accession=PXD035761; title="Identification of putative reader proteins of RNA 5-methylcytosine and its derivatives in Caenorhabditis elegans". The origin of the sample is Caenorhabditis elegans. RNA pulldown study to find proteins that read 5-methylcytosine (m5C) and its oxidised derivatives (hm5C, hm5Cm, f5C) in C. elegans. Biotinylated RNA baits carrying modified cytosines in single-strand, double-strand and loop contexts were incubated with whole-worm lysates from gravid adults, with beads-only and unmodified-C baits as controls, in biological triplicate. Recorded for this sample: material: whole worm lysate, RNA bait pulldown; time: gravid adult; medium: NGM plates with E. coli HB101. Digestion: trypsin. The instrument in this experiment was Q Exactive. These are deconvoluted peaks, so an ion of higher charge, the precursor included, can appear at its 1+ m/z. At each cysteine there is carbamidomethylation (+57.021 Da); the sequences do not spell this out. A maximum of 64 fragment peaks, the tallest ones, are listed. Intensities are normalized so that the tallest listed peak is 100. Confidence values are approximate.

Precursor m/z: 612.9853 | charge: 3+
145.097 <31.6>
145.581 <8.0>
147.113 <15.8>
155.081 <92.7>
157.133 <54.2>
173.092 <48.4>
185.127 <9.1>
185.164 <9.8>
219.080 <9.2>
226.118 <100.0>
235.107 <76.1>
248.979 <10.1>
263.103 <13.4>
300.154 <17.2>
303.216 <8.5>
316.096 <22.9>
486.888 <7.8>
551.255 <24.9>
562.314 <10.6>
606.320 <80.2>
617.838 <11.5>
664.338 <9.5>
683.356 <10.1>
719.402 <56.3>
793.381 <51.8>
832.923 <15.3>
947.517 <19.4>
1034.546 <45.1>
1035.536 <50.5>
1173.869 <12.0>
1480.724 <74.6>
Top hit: ATAIDMSLSDIISTN[Deamidated]RK, probability 0.98
PTMs: deamidation on N15 | Elemental formula: C76H133N21O29S | Theoretical neutral mass: 1835.9299 Da | Cleavages seen: 10 of 16 | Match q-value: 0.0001 | Protein: Chromatin target of PRMT1 protein C-terminal domain-containing protein (aly-2, O62183) | Organism: Caenorhabditis elegans | Stretches of unproven order: A1-T2, A3-I4, S7-L8, D10-I11, S13-N15
Labelled peaks: 147.113 (y1) | 303.216 (y2) | 606.320 (y5) | 719.402 (y6) | 947.517 (y8) | 1034.546 (y9) | 617.838 (y11++) | 683.356 (y12++) | 1480.724 (y13) | 832.923 (y15++) | 173.092 (b2) | 155.081 (b2-H2O) | 226.118 (b3-H2O) | 145.097 (a2) | 157.133 (internal AI-CO) | 185.127 (internal AI) | 219.080 (internal MS) | 300.154 (internal AID)